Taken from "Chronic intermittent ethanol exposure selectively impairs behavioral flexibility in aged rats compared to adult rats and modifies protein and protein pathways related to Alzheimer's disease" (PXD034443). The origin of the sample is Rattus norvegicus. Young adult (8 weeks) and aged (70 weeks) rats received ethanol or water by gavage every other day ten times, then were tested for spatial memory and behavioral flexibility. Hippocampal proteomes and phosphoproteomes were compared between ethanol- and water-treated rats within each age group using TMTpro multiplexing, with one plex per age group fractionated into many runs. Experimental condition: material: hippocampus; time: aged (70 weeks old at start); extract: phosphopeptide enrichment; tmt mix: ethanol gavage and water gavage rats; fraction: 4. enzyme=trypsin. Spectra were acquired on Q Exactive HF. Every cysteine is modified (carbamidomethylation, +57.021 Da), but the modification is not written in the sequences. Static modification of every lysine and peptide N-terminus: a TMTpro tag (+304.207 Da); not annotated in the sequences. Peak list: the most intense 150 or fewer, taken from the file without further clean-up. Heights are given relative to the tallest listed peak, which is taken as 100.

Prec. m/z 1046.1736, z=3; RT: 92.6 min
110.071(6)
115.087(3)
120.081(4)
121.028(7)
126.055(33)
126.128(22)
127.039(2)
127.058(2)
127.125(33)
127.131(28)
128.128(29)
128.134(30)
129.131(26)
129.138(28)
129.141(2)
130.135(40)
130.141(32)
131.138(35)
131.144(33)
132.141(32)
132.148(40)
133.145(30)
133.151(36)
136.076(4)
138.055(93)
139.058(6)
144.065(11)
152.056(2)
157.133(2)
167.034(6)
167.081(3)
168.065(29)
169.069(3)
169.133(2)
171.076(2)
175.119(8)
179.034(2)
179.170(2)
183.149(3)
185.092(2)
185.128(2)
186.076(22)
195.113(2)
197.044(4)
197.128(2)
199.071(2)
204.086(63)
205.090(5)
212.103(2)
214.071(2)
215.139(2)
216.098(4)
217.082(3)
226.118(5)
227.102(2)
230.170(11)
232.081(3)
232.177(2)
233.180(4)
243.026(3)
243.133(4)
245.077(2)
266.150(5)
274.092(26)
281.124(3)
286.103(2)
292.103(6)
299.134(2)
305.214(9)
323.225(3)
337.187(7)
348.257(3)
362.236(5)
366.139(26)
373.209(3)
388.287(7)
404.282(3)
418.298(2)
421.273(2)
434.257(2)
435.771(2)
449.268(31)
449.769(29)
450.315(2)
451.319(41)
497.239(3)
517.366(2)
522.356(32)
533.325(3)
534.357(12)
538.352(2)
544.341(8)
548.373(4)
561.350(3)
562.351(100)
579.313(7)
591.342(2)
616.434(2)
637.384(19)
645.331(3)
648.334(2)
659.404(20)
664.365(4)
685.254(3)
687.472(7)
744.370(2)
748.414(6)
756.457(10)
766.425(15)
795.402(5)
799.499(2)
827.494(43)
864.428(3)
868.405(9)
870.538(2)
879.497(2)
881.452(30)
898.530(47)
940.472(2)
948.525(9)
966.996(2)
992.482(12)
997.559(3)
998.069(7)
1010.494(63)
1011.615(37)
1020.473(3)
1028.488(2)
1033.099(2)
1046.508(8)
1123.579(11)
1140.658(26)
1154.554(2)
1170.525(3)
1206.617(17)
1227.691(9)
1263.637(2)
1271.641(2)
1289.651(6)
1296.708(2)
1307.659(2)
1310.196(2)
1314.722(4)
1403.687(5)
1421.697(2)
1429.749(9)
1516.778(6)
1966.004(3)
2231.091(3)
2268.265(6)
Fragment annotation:
451.319  y1 +K
522.356  y2 +A
637.384  y3 +D
766.425  y4 +E
881.452  y5 +D
1010.494  y6 +E
1123.579  y7 +I
362.236  b1 +G
449.268  b2 +S
562.351  b3 +L
659.404  b4 +P
756.457  b5 +P
827.494  b6 +A
898.530  b7 +A
1011.615  b8 +L
1140.658  b9 +E
1227.691  b10 +S
1314.722  b11 +S
1429.749  b12 +D
1516.778  b13 +S
748.414  y4-H2O
864.428  y5-NH3
992.482  y6-H2O
497.239  y6-NH3²⁺
1206.617  y8-H3PO4
1307.659  y9-H3PO4
1421.697  y10-H3PO4
544.341  b3-H2O
1296.708  b11-H2O
421.273  a2
534.357  a3
799.499  a6
870.538  a7
157.133  internal-AL-CO
185.128  internal-AL
195.113  internal-PP
199.071  internal-ES-H2O
215.139  internal-LE-CO
216.098  internal-TN
217.082  internal-ES
243.133  internal-LE
245.077  internal-ED
266.150  internal-PPA
337.187  internal-PPAA
579.313  internal-PPAALE
305.214  intact tag
126.128  reporter
127.125  reporter
127.131  reporter
128.128  reporter
128.134  reporter
129.131  reporter
129.138  reporter
129.141  reporter
130.135  reporter
130.141  reporter
131.138  reporter
131.144  reporter
132.141  reporter
132.148  reporter
133.145  reporter
133.151  reporter
Potential peptides:
1. GSLPPAALESSDSTNTT[+79.9663]IEDEDAK (prob. 80%)
2. GSLPPAALESSDSTNT[+79.9663]TIEDEDAK (prob. 10%)
3. GSLPPAALESSDST[+79.9663]NTTIEDEDAK (prob. 5%)
Too few site-determining ions to place the modification firmly.
Protein match: calcium/calmodulin-dependent protein kinase (Camk2b, A0A8I5ZX82)
Organism: Rattus norvegicus
Neutral mass: 3135.499 Da